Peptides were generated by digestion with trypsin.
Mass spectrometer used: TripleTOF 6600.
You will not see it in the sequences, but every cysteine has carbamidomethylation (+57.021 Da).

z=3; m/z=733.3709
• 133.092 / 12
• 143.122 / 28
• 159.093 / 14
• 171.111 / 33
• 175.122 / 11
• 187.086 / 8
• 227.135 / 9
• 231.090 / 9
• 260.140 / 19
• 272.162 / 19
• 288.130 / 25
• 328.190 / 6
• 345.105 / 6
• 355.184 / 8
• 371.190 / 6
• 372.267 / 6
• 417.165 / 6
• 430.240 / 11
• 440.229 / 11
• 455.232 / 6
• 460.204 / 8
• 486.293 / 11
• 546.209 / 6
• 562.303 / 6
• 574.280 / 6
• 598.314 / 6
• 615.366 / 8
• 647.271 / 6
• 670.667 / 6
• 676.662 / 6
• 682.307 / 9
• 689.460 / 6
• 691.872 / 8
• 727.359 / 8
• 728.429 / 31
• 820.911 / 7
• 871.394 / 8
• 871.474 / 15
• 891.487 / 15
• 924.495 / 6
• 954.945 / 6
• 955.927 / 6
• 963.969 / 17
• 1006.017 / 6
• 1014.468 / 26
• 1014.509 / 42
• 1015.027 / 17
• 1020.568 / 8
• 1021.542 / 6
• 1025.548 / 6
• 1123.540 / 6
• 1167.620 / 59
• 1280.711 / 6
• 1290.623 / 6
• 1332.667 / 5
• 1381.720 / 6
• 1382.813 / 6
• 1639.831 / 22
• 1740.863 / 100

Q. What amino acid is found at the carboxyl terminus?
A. K (lysine).

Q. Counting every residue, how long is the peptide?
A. Residue count: 18.

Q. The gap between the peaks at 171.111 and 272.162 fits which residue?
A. The observed gap, 101.051, agrees with the residue mass of threonine (T), 101.048.

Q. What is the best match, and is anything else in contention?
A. GITWTEETLFEYLENPKK
Certainty: 99%
Alternatives: none

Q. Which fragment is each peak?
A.
* 1740.863 = y14
* 1167.620 = y9
* 1014.509 = y16++
* 171.111 = b2
* 728.429 = y6
* 143.122 = a2
* 1639.831 = y13
* 272.162 = b3
* 963.969 = y15++
* 1015.027 = y16++ isotope
* 891.487 = y7
* 159.093 = W immonium
* 440.229 = b4-H2O
* 486.293 = y4
* 615.366 = y5
* 727.359 = prec-H2O+++
* 1020.568 = y8
* 1280.711 = y10
* 372.267 = y3
* 598.314 = y5-NH3
* 954.945 = y15-H2O++
* 1006.017 = y16-NH3++
* 1381.720 = y11

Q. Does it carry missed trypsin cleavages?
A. Missed cleavages: 1; C-terminal to K17.